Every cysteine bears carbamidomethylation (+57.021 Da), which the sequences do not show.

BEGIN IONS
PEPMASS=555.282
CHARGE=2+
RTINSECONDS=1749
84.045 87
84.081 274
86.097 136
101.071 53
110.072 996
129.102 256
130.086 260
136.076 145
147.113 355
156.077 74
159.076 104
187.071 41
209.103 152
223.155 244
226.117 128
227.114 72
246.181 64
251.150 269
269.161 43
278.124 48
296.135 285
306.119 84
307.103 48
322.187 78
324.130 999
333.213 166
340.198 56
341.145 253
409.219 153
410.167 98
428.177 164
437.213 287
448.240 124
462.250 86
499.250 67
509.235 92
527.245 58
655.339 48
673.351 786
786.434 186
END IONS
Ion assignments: y1 147.113; y2 246.181; y3 333.213; y4 448.240; y6 673.351; y7 786.434; y8^2+ 462.250; b2 187.071; b3 324.130; b4 437.213; y1-H2O 129.102; y1-NH3 130.086; y6-H2O 655.339; b3-H2O 306.119; b3-NH3 307.103; a2 159.076; a3 296.135; a4 409.219; internal AH 209.103; internal HL-CO 223.155; internal PQ 226.117; internal HL 251.150; internal AHL 322.187; internal PQD 341.145; internal PQDS 428.177; internal PQDSV 527.245; Imm-Q-NH3 84.045; Imm-K-NH3 84.081; Imm-L/I 86.097; Imm-Q 101.071; Imm-H 110.072
Sequence: N[Deamidated]AHLPQDSVK [fairly confident]
Molecular formula: C47H76N14O17; Monoisotopic mass: 1108.5513 Da; Share of listed intensity explained: 91%; Backbone bonds with an ion: 7 of 9; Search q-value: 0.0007; Observed mass: 1108.549 Da; Order not fixed by the main ion series: N1-A2, P5-Q6

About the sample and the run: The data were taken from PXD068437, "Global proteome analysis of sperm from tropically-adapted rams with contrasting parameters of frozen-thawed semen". Organism(s): Ovis aries. Conditions of this sample: strain: hair sheep. Protease: trypsin. Acquisition was done on Q Exactive Plus.